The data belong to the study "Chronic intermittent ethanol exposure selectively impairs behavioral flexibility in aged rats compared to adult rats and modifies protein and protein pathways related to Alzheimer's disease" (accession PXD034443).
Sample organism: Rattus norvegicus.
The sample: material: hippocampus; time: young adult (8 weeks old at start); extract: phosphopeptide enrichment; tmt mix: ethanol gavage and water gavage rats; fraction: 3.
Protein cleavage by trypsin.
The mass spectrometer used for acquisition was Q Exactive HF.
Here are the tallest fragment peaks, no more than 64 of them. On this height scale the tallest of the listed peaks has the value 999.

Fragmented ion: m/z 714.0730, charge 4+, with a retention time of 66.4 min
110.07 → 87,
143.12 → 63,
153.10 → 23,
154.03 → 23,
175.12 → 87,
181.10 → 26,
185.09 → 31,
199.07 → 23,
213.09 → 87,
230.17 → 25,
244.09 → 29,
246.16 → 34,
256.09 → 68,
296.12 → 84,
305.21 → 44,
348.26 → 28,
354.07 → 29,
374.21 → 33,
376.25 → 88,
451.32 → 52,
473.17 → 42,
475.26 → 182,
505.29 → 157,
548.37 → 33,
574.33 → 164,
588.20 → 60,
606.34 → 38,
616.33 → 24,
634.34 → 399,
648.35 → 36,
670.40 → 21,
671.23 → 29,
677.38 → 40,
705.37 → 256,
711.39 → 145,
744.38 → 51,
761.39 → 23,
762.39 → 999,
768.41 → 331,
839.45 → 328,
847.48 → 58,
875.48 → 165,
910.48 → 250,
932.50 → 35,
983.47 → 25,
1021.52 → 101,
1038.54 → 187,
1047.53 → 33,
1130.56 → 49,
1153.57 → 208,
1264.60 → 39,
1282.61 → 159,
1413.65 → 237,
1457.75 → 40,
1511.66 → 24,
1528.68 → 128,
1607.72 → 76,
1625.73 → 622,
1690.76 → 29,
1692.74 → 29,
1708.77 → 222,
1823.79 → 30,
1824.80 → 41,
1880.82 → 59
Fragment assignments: [(175.12, "y1 +R"), (246.16, "y2 +A"), (374.21, "y3 +Q"), (475.26, "y4 +T"), (574.33, "y5 +V"), (711.39, "y6 +H"), (768.41, "y7 +G"), (839.45, "y8 +A"), (910.48, "y9 +A"), (1038.54, "y10 +Q"), (1153.57, "y11 +D"), (1282.61, "y12 +E"), (1413.65, "y13 +M"), (1528.68, "y14 +N[Deamidated]"), (1625.73, "y15 +P"), (376.25, "b1 +[TMTpro]-A"), (505.29, "b2 +E"), (634.34, "b3 +E"), (705.37, "b4 +A"), (762.39, "b5 +G"), (875.48, "b6 +I"), (932.50, "b7 +G"), (1047.53, "b8 +D"), (1021.52, "y10-NH3"), (1264.60, "y12-H2O"), (1511.66, "y14-NH3"), (1607.72, "y15-H2O"), (1708.77, "y16-H3PO4"), (1823.79, "y17-H3PO4"), (1880.82, "y18-H3PO4"), (616.33, "b3-H2O"), (744.38, "b5-H2O"), (1130.56, "b9-H3PO4"), (348.26, "a1"), (606.34, "a3"), (677.38, "a4"), (847.48, "a6"), (185.09, "int(PN[Deamidated]-CO)"), (213.09, "int(PN[Deamidated])"), (244.09, "int(DQ)"), (354.07, "int(GDT[Phospho])"), (473.17, "int(PN[Deamidated]ME)"), (588.20, "int(PN[Deamidated]MED)"), (110.07, "Imm-H"), (305.21, "tag ion"), (1824.80, "y17-H3PO4 M+1")]
Likeliest peptide: [TMTpro]-AEEAGIGDT[Phospho]PN[Deamidated]MEDQAAGHVTQAR
Reliability: highly likely, 90%
PTMs: a TMTpro tag on the N-terminus, phosphorylation on T9 and deamidation on N11 | Monoisotopic mass: 2852.2609 Da | Precursor mass error: +0.7 ppm | Backbone bonds with an ion: 23 of 23 | Neutral mass: 2852.263 Da